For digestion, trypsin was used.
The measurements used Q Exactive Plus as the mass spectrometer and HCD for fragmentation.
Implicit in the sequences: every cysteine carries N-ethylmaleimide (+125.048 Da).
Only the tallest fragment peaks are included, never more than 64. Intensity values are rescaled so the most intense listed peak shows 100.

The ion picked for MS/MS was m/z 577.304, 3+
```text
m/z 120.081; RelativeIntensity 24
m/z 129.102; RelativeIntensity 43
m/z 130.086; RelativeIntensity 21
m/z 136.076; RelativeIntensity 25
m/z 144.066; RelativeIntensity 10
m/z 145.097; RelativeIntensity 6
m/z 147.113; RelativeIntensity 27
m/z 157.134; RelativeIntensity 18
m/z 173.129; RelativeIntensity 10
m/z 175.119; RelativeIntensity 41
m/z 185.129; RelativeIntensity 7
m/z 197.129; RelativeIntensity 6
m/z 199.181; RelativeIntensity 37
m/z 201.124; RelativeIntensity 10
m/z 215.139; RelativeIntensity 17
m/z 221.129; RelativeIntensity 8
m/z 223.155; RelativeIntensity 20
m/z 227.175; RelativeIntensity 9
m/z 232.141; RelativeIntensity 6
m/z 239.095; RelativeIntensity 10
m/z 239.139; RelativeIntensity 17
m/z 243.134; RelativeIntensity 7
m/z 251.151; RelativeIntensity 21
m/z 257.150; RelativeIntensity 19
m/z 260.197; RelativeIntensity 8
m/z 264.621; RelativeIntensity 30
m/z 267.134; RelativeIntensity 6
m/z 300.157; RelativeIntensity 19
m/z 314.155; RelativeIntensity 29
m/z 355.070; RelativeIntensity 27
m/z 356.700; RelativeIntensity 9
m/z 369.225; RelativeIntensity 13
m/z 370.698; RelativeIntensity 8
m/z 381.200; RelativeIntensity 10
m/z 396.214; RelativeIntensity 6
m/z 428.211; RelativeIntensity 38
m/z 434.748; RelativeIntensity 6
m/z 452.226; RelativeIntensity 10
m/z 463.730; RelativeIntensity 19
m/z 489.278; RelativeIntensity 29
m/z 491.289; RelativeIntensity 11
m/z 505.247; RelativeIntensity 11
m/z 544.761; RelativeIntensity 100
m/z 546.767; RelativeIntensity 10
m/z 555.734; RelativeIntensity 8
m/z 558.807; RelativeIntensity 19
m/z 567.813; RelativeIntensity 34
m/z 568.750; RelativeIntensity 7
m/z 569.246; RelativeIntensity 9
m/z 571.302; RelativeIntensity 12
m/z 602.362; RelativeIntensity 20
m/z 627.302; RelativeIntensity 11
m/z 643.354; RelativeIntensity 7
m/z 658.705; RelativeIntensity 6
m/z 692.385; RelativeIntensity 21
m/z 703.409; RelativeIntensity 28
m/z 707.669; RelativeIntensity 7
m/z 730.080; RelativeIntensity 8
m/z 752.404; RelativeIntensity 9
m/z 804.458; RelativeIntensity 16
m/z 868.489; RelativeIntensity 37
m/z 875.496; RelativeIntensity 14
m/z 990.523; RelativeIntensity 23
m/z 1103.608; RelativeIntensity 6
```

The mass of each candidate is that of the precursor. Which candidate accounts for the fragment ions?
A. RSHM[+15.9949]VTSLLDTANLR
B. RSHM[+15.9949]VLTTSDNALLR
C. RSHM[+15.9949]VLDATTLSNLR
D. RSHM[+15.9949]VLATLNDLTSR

(C)
Count the b and y ions that match: 6 for A, 8 for B, 15 for C and 8 for D.

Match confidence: 99%
Assignments: 175.119 [y1] | 264.621 [b4++] | 300.157 [LDA internal] | 314.155 [b5++] | 370.698 [b6++] | 381.200 [b3] | 428.211 [b7++] | 463.730 [b8++] | 489.278 [y4] | 505.247 [b9-H2O++] | 571.302 [precursor-H2O+++] | 602.362 [y5] | 627.302 [b5] | 703.409 [y6] | 804.458 [y7] | 875.496 [y8] | 990.523 [y9] | 1103.608 [y10]